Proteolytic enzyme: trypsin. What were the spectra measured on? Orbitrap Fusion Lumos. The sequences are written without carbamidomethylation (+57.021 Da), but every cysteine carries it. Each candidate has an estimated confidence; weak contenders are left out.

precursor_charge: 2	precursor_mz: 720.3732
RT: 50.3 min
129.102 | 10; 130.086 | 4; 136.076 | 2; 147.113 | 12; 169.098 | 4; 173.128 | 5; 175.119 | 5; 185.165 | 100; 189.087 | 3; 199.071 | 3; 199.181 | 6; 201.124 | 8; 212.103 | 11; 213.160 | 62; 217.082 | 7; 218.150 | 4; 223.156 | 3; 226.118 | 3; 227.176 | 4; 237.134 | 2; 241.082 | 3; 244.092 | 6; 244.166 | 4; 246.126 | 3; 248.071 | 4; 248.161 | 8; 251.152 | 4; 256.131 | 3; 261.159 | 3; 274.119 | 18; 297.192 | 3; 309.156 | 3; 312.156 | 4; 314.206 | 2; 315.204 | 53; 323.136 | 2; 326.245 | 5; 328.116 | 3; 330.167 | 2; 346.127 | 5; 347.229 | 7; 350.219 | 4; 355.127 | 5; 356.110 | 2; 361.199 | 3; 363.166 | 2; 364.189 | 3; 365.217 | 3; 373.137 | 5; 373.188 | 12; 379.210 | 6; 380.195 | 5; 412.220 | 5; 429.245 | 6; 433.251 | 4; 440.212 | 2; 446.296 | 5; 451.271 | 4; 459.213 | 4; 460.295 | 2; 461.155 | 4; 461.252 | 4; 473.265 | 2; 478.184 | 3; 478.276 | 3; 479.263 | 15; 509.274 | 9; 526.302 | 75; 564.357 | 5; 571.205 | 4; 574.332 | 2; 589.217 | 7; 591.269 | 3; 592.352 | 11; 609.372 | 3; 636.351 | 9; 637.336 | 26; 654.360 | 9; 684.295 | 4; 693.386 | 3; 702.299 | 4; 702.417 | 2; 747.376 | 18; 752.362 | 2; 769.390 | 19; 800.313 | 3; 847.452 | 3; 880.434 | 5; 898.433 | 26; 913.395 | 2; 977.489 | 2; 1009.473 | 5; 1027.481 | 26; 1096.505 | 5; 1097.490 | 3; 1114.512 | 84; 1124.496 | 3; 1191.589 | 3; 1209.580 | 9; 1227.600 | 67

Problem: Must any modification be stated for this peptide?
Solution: None to report.

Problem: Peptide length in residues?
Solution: The peptide is 13 residues long.

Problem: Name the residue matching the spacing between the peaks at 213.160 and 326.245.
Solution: Gap: 113.085 | Match: leucine or isoleucine (L/I) | Residue mass: 113.084

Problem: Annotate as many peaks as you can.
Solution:
mz,ion
147.113,y1+
218.150,y2+
315.204,y3+
429.245,y4+
526.302,y5+
654.360,y6+
769.390,y7+
898.433,y8+
1027.481,y9+
1114.512,y10+
1227.600,y11+
213.160,b2+
326.245,b3+
129.102,y1-H2O+
130.086,y1-NH3+
201.124,y2-NH3+
297.192,y3-H2O+
412.220,y4-NH3+
509.274,y5-NH3+
637.336,y6-NH3+
752.362,y7-NH3+
1009.473,y9-H2O+
1096.505,y10-H2O+
1097.490,y10-NH3+
1209.580,y11-H2O+
185.165,a2+
169.098,int PA
189.087,int SE-CO
199.071,int SE-H2O
199.181,int IL-CO
212.103,int PN
217.082,int SE
226.118,int QP
227.176,int IL
244.092,int DQ
309.156,int PNP
312.156,int LSE-H2O
314.206,int ILS
328.116,int SEE-H2O
330.167,int LSE
346.127,int SEE
355.127,int EDQ-H2O
373.137,int EDQ
380.195,int PNPA
459.213,int LSEE
461.155,int SEED

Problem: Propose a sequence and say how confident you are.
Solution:
1. VILSEEDQPNPAK (99%)

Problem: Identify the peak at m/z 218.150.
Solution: m/z 218.150 is due to y2+, that is, the last 2 residues (AK), charge 1+.

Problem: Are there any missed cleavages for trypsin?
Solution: No missed sites.

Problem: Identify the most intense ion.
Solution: The peak at m/z 185.165 is assigned to a2+, which represents the first 2 residues (VI), charge 1+, minus CO.

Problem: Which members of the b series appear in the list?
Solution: b2 and b3.